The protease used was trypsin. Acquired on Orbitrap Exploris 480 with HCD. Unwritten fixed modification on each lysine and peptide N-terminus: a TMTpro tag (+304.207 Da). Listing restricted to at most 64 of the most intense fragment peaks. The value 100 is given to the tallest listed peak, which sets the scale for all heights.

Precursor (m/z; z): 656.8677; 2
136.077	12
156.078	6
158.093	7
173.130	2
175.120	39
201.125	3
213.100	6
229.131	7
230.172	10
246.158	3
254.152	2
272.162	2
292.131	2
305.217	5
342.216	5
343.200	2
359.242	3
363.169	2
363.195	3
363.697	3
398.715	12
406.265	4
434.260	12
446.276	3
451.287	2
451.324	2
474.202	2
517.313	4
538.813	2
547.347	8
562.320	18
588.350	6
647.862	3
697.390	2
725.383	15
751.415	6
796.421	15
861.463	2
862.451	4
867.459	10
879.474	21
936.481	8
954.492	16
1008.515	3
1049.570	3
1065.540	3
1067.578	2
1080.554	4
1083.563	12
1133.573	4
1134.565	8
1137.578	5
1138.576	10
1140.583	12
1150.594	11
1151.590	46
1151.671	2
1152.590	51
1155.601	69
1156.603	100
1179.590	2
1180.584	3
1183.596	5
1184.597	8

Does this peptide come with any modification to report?
No.

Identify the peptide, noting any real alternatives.
* EQYAASLAR 99%

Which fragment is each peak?
175.120,y1
879.474,y8
562.320,b2
954.492,b6
796.421,b4
725.383,b3
136.077,imm Y
434.260,b1
867.459,b5
936.481,b6-H2O
229.131,y2-NH3
158.093,y1-NH3
588.350,y6
751.415,y7
305.217,intact tag
342.216,y3-NH3
517.313,y5
862.451,y8-NH3
406.265,a1
446.276,y4
246.158,y2
359.242,y3
1049.570,b7-H2O
647.862,precursor-H2O++
1067.578,b7
363.169,int(QYA)
697.390,a3
343.200,int(AASL)
272.162,int(ASL)
861.463,y8-H2O
254.152,int(ASL-H2O)